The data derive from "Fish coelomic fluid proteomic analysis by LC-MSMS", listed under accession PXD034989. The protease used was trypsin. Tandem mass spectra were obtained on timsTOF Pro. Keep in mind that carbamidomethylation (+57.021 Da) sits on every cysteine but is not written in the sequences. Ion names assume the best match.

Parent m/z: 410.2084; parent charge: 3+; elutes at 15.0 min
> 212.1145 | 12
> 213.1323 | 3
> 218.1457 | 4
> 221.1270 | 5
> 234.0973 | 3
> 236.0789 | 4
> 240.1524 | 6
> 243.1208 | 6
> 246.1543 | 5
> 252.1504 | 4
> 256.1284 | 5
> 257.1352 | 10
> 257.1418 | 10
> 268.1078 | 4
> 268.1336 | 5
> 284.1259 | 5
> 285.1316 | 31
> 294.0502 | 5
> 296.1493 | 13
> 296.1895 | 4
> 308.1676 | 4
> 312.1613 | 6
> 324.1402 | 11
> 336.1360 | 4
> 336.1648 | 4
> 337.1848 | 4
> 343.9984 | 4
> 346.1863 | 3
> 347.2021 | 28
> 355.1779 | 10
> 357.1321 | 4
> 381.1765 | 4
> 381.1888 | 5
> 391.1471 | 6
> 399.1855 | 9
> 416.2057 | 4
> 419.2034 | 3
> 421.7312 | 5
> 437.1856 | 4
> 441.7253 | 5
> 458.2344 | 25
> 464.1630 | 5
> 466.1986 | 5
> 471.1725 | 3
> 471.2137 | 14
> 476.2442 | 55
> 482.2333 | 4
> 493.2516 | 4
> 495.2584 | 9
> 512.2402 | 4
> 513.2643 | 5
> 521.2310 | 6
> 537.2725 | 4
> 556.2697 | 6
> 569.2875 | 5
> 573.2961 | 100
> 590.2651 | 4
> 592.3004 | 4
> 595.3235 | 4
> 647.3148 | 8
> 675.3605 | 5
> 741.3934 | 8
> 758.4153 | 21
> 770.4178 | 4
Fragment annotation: 573.2961 (y5), 476.2442 (y4), 285.1316 (b2), 347.2021 (y3), 458.2344 (y4-18), 758.4153 (y7), 471.2137 (b3), 257.1418 (a2), 399.1855 (int. PETA), 741.3934 (y7-17), 556.2697 (y5-17), 246.1543 (y2)
Candidate sequences:
- FHWGKPETAR (confidence 0.90)
Theoretical neutral mass: 1227.6149 Da
Error: -9.4 ppm
Share of listed intensity explained: 53%
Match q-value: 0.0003